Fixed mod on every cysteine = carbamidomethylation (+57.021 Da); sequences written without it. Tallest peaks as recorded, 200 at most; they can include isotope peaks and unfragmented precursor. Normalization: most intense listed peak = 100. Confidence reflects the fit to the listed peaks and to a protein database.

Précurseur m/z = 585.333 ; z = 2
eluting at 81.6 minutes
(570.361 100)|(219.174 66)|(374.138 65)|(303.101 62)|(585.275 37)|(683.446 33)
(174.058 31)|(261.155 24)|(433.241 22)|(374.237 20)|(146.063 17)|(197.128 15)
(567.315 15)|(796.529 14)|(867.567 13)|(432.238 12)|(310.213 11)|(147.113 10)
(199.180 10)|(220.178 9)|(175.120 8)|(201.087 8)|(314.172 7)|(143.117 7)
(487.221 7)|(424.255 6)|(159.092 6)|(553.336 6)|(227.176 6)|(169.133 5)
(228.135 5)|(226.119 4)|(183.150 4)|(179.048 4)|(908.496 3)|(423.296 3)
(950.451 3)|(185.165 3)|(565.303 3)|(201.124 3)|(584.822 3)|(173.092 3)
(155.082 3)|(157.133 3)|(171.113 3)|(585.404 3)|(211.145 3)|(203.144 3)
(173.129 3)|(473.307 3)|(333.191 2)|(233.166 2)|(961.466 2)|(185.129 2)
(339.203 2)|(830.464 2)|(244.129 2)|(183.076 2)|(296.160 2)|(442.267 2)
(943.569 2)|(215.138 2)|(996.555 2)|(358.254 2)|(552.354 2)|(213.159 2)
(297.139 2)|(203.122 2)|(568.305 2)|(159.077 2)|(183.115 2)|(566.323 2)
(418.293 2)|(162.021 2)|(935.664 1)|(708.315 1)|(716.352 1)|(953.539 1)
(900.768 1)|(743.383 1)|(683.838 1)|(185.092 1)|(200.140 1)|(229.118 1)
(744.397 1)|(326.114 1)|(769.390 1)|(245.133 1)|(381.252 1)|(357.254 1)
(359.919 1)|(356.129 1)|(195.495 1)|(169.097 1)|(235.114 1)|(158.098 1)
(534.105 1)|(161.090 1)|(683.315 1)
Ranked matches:
1) (+42.01)-MEALIPVINK	very strong
Share of listed intensity explained: 64% | Cleavages seen: 9 of 9 | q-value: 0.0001 | From protein: Dynamin-1-like protein (DNM1L, O00429) | Position in protein: 1-10 | Protein's organism: Homo sapiens | Precursor neutral mass: 1168.651 Da
Labelled peaks: 147.11 y1, 261.16 y2, 374.24 y3, 473.31 y4, 570.36 y5, 683.45 y6, 796.53 y7, 867.57 y8, 174.06 b1, 303.10 b2, 374.14 b3, 487.22 b4, 244.13 y2-NH3, 553.34 y5-NH3, 356.13 b3-H2O, 146.06 a1, 157.13 int. AL-CO, 169.13 int. PV-CO, 173.09 int. EA-CO, 183.08 int. EA-H2O, 183.15 int. IP-CO, 185.13 int. AL, 185.17 int. VI-CO, 197.13 int. PV, 199.18 int. LI-CO, 200.14 int. IN-CO, 201.09 int. EA, 211.15 int. IP, 213.16 int. VI, 227.18 int. LI, 228.14 int. IN, 296.16 int. EAL-H2O, 310.21 int. IPV, 314.17 int. EAL, 423.30 int. LIPV, 424.26 int. PVIN

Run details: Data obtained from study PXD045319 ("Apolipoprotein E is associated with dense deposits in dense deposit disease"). The analysed material came from Homo sapiens. The sample: material: laser-microdissected glomeruli (FFPE kidney biopsy); clinical group: dense deposit disease. The protease here was trypsin.